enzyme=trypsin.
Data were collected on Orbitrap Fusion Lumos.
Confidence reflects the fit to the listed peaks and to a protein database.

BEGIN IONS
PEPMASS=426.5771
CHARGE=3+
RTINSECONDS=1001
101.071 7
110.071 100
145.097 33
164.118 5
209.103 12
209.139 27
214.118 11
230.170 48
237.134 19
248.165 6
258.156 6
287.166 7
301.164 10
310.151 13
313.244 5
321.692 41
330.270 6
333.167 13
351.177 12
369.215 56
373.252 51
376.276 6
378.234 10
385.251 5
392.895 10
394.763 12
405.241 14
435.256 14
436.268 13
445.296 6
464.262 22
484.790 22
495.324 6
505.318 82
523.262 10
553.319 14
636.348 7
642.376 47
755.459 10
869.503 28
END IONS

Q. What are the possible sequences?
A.
1) TAHVNIHK[+229.1629]E: 99%

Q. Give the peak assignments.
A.
imm H 110.071
a2 145.097
internal AH 209.103
internal HV-CO 209.139
internal VN 214.118
intact tag 230.170
internal HV 237.134
b3 310.151
y3^2 321.692
internal HVN 351.177
y7^3 369.215
y4^2 378.234
y8^3 392.895
y5^2 435.256
internal HVNI 464.262
y6^2 484.790
internal HK[+229.1629] 495.324
y2 505.318
b5 523.262
y7^2 553.319
b6 636.348
y3 642.376
y4 755.459
y5 869.503